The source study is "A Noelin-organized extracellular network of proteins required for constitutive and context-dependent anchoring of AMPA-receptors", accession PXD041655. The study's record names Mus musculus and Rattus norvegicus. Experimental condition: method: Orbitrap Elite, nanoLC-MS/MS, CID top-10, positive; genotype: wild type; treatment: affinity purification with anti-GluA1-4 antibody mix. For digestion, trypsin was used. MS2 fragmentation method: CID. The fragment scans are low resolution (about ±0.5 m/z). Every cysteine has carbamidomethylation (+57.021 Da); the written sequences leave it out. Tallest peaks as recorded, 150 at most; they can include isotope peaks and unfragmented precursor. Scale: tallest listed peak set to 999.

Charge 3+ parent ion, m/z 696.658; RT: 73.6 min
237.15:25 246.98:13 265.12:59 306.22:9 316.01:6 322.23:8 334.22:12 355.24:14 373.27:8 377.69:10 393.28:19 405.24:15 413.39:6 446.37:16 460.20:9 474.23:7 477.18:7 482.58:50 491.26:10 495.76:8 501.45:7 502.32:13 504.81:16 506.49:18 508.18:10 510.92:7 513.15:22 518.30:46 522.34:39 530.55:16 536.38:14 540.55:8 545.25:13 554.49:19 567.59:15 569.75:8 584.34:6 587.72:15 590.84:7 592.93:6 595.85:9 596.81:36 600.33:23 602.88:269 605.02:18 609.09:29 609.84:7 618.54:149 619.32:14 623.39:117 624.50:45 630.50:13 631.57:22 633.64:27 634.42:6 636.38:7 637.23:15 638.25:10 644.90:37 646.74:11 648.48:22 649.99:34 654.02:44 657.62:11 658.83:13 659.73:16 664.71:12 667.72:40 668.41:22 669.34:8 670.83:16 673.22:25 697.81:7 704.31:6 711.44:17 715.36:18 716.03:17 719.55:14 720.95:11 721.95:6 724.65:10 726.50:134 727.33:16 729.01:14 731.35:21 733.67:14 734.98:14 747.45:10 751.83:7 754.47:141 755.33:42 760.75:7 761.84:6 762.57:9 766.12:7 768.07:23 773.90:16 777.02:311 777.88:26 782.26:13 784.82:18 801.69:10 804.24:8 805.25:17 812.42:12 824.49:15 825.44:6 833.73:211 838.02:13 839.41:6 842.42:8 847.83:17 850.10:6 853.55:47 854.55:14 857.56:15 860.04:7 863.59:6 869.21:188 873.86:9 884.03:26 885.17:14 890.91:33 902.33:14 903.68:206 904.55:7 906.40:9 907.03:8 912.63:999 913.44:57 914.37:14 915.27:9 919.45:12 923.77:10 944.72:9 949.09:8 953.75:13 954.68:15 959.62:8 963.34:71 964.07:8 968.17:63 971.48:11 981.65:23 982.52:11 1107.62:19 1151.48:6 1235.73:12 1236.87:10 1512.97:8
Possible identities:
- YTSALTYDAVQVMTEAFR with a sodium ion in place of a proton (+21.982 Da); the site is not settled (probable, 90%)
Neutral mass: 2086.952 Da
What each peak is:
237.15,a_2
265.12,b_2
518.30,b_5-H2O
522.34,y_4
618.54,b_11++
623.39,y_5
624.50,y_5 isotope
644.90,y_11++
726.50,y_12++
754.47,y_6
755.33,y_6 isotope
768.07,y_13-H2O++
777.02,y_13++
833.73,y_14++
853.55,y_7
854.55,y_7 isotope
869.21,y_15++
884.03,b_16++
903.68,y_16-H2O++
912.63,y_16++
981.65,y_8
982.52,y_8 isotope